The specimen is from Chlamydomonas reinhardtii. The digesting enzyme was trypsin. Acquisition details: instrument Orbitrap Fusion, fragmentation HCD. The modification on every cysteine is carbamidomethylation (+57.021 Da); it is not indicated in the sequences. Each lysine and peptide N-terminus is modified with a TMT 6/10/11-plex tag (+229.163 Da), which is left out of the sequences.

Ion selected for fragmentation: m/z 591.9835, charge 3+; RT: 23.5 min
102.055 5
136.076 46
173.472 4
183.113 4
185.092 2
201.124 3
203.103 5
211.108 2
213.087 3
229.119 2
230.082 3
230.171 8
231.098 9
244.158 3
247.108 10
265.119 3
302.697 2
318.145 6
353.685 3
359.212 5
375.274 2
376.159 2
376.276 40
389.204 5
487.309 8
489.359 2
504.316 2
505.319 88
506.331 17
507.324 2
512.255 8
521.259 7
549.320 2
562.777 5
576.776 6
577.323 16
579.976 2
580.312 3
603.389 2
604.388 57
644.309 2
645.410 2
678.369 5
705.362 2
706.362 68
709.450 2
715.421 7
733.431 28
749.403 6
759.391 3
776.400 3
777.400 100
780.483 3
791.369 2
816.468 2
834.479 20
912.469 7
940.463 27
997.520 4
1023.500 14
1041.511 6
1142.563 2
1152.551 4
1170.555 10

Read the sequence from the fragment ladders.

The precursor appears at m/z 591.9835 with charge 3+; its neutral mass is 1772.929 Da.

y ions, from the C-terminus, starting at water plus a proton (19.018):
y1 376.276: +357.258 = K(+229.16)
y2 505.319: +129.043 = E
y3 604.388: +99.069 = V
y4 733.431: +129.043 = E
y5 834.479: +101.048 = T
What is left from the last y ion to MH+: 939.46 = residues left unassigned

From a start of one proton (1.007), the b ions read from the N-terminal end:
b1 359.212: +358.205 = E with the terminal +229.16
b3 577.323: +218.111 = a mass that would fit A + F
b4 706.362: +129.039 = E
b5 777.400: +71.038 = A
b6 940.463: +163.063 = Y
b7 1041.511: +101.048 = T
b8 1170.555: +129.044 = E
Step from the final b ion to the whole peptide (MH+ - H2O): 585.37 = residues left unassigned

Result: E(218.111 Da)EAYTEVEK, incomplete where a mass is shown.

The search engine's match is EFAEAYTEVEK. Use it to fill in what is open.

The gap of 218.111 is FA, calculated 218.106.
Total: 1772.924 Da calculated, 1772.929 Da from the precursor.

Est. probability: 99%
Peaks accounted for:
ion	m/z
Imm-E	102.055
Imm-Y	136.076
int. EV-CO	201.124
int. TE-CO	203.103
int. EV-H2O	211.108
int. TE-H2O	213.087
int. EV	229.119
tag ion	230.171
int. TE	231.098
y2-H2O^2	244.158
int. YT-H2O	247.108
int. YT	265.119
y3^2	302.697
b1	359.212
y1	376.276
y2-H2O	487.309
y2	505.319
a3	549.320
b3	577.323
y3	604.388
a4	678.369
b4	706.362
y4-H2O	715.421
y4	733.431
a5	749.403
b5-H2O	759.391
b5	777.400
y5-H2O	816.468
y5	834.479
a6	912.469
b6	940.463
b7-H2O	1023.500
b7	1041.511
a8	1142.563
b8-H2O	1152.551
b8	1170.555